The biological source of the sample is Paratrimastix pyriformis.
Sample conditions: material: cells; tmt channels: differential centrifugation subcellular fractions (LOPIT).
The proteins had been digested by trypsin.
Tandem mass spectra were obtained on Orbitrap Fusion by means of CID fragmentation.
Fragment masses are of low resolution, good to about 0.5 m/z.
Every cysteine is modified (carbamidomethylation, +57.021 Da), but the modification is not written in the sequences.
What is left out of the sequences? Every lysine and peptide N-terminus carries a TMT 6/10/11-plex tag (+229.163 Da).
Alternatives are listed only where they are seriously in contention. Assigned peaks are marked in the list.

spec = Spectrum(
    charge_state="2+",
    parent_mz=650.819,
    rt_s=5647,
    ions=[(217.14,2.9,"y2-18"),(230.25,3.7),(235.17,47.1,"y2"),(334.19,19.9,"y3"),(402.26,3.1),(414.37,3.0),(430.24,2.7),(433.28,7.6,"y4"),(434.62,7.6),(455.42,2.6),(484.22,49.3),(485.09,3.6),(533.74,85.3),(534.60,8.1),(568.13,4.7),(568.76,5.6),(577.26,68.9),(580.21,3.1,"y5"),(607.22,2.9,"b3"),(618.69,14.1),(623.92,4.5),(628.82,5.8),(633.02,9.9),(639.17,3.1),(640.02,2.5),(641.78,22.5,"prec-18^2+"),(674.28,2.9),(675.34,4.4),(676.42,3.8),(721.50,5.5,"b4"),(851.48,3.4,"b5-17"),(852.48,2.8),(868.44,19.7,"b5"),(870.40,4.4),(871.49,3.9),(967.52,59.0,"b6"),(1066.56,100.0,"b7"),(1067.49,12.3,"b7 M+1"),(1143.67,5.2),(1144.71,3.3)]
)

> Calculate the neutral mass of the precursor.
With 1.00728 as the proton mass, (m/z − 1.00728) × 2 = 1299.623 Da.

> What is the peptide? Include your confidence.
- M[Oxidation]ETNFVVSE, 0.99

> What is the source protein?
Adenylyl cyclase-associated protein (PAPYR_7821, A0ABQ8UH99), residues 132 to 140.

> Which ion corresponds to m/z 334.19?
That's y3 at m/z 334.19, in other words the last 3 residues (VSE), charge 1+.

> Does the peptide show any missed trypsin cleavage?
Count: 0.